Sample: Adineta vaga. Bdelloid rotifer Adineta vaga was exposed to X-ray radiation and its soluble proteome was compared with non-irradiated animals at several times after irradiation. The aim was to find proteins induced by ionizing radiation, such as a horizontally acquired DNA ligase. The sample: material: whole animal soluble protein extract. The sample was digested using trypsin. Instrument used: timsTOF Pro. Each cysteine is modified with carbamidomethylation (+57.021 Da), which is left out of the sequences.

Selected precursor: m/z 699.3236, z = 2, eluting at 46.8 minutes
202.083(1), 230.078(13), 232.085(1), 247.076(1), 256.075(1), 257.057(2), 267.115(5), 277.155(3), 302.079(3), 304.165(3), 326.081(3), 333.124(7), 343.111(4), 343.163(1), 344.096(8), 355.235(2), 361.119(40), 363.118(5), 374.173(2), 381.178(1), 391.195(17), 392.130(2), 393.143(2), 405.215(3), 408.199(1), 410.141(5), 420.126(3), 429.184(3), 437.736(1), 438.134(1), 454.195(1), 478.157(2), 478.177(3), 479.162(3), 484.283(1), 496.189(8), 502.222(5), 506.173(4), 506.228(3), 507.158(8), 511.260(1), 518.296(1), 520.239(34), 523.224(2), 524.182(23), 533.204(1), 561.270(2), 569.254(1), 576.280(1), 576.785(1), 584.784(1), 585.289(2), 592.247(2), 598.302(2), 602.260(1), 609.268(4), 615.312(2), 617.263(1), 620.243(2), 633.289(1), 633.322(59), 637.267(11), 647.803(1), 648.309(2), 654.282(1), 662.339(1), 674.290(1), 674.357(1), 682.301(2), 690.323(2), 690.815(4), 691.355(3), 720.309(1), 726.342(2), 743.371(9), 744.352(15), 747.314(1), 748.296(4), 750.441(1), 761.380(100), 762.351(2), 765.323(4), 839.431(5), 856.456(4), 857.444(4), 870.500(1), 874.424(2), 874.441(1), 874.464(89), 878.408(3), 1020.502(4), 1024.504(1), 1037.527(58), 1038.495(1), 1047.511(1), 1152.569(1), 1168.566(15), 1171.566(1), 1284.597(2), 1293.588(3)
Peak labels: 304.165 [y(2) +ER], 391.195 [y(3) +S], 520.239 [y(4) +E], 633.322 [y(5) +L], 761.380 [y(6) +Q], 874.464 [y(7) +L], 437.736 [y(7)++], 1037.527 [y(8) +Y], 1168.566 [y(9) +M], 584.784 [y(9)++], 230.078 [b(2) +ND], 361.119 [b(3) +M], 524.182 [b(4) +Y], 637.267 [b(5) +L], 765.323 [b(6) +Q], 878.408 [b(7) +L], 374.173 [y(3)-NH3], 502.222 [y(4)-H2O], 615.312 [y(5)-H2O], 743.371 [y(6)-H2O], 744.352 [y(6)-NH3], 856.456 [y(7)-H2O], 857.444 [y(7)-NH3], 1020.502 [y(8)-NH3], 576.280 [y(9)-NH3++], 633.289 [y(10)-H2O++], 343.111 [b(3)-H2O], 344.096 [b(3)-NH3], 506.173 [b(4)-H2O], 507.158 [b(4)-NH3], 620.243 [b(5)-NH3], 747.314 [b(6)-H2O], 748.296 [b(6)-NH3], 202.083 [a(2)], 333.124 [a(3)], 496.189 [a(4)], 609.268 [a(5)], 690.323 [parent-H2O++], 690.815 [parent-NH3++], 247.076 [int. DM], 277.155 [int. YL], 355.235 [int. LQL], 405.215 [int. YLQ], 408.199 [int. MYL], 410.141 [int. DMY], 518.296 [int. YLQL], 523.224 [int. DMYL], 576.785 [y(9)-NH3++ M+1]
Suggested sequence: NDMYLQLESER, 0.99
Error: +2.4 ppm; Share of listed intensity explained: 86%; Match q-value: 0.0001